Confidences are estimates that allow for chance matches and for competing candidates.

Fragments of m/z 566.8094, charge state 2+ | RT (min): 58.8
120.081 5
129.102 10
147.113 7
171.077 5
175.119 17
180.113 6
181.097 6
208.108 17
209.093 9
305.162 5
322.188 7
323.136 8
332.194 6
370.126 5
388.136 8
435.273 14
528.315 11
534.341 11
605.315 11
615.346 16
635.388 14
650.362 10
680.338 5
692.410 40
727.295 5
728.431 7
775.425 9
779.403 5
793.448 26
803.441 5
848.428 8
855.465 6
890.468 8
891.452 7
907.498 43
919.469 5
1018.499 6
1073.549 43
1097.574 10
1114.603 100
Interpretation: QPNTGTVLFR
Reliability: secure
Formula: C50H81N15O15; Theoretical neutral mass: 1131.6037 Da; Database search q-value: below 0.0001; Protein: Uncharacterized protein (g.20232, A0A1B6FQD7); Precursor neutral mass: 1131.604 Da; Residues the ladder does not order: Q1-P2, N3-T4
Marked peaks: 120.08 is imm(F); 175.12 is y1; 208.11 is b2-H2O; 209.09 is b2-NH3; 305.16 is y2-NH3; 322.19 is y2; 323.14 is b3-NH3; 435.27 is y3; 534.34 is y4; 635.39 is y5; 680.34 is b7-H2O; 692.41 is y6; 890.47 is y8-NH3; 907.50 is y8

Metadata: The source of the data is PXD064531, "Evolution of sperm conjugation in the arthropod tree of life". The sample: organism: Cuerna striata; material: spermatostyles (pooled from several males); extract: SDS-PAGE gel slice, in-gel tryptic digest; fraction: gel slice 2. The proteins had been digested by trypsin. The mass spectrometer was Orbitrap Fusion Lumos.